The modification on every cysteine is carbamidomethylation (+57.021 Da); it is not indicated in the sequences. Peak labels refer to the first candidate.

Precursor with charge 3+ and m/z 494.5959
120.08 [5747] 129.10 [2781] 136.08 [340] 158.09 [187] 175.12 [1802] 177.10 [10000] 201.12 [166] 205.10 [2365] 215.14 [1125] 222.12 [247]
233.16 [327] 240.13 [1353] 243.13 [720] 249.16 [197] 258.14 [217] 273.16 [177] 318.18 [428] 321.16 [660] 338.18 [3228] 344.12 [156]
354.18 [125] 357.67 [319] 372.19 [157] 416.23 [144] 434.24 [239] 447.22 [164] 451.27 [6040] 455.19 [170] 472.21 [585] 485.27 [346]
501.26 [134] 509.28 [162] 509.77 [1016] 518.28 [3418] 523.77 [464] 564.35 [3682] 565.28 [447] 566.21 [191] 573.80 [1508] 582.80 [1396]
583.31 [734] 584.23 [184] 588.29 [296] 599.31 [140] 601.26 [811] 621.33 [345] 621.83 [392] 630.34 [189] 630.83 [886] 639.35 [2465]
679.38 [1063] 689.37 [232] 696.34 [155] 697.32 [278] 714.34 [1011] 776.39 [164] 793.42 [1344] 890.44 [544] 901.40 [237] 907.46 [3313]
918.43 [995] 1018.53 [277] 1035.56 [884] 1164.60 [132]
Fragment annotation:
a2: 177.10
y3: 451.27
Imm-F: 120.08
y4: 564.35
y8 2+: 518.28
y7: 907.46
y2: 338.18
y10 2+: 639.35
b2: 205.10
y1: 175.12
y9-H2O 2+: 573.80
y9 2+: 582.80
EK-H2O internal: 240.13
y6: 793.42
LE-CO internal: 215.14
y5: 679.38
y8-NH3 2+: 509.77
b8: 918.43
y10-NH3 2+: 630.83
y8: 1035.56
LE internal: 243.13
y2-NH3: 321.16
KNND internal: 472.21
y7-NH3: 890.44
b3: 318.18
LEKN internal: 485.27
Imm-Y: 136.08
y8-NH3: 1018.53
y3-NH3: 434.24
b8-NH3: 901.40
b6: 689.37
EK internal: 258.14
y10-H2O 2+: 630.34
y1-NH3: 158.09
b4: 447.22
y6-NH3: 776.39
y8-H2O 2+: 509.28
EKN internal: 372.19
NND internal: 344.12
y9: 1164.60
EKN-H2O internal: 354.18
Interpretation: GFLEKNNDLLYR, very high, 99%
Modifications: none
Intensity explained: 86%
Bond coverage: 10 of 11
Precursor neutral mass: 1480.766 Da
Stretches of unproven order: G1-F2

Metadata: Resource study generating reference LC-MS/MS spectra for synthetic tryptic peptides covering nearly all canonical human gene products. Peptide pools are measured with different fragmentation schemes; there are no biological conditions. Experimental condition: run type: standard. Fragmented by HCD. No biological sample was used; the peptides were synthesised.